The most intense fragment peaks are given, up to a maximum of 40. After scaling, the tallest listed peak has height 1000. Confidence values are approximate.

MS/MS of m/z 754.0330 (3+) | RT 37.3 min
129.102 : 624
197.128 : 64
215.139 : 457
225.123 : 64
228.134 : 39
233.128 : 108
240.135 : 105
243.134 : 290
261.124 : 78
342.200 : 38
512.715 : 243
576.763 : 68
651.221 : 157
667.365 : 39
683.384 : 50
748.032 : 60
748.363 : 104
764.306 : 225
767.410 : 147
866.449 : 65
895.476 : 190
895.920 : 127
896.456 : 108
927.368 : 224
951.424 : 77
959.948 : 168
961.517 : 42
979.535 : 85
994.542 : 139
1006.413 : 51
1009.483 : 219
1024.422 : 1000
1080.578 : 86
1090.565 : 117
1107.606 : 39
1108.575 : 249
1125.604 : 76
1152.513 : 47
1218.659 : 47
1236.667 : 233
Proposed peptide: KPYDCKECGKSFSSLGNLQR
Probability: 0.60
Observed mass: 2259.077 Da
Peak assignments: 1024.422 b9 | 1108.575 y10 | 512.715 b9^2 | 1236.667 y11 | 1090.565 y10-H2O | 748.363 precursor-NH3^3 | 576.763 b10^2 | 748.032 precursor-H2O^3 | 1006.413 b9-H2O | 683.384 y6-NH3 | 1152.513 b10 | 1218.659 y11-H2O

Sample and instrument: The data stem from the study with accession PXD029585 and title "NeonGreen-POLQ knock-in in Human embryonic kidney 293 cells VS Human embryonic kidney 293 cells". The sample was sourced from Homo sapiens. Sample details: strain: HEK-293T; material: nuclear extract; extract: mNeonGreen-Trap immunoprecipitation. Digest: trypsin. Spectra were recorded on Orbitrap Exploris 480 using HCD fragmentation.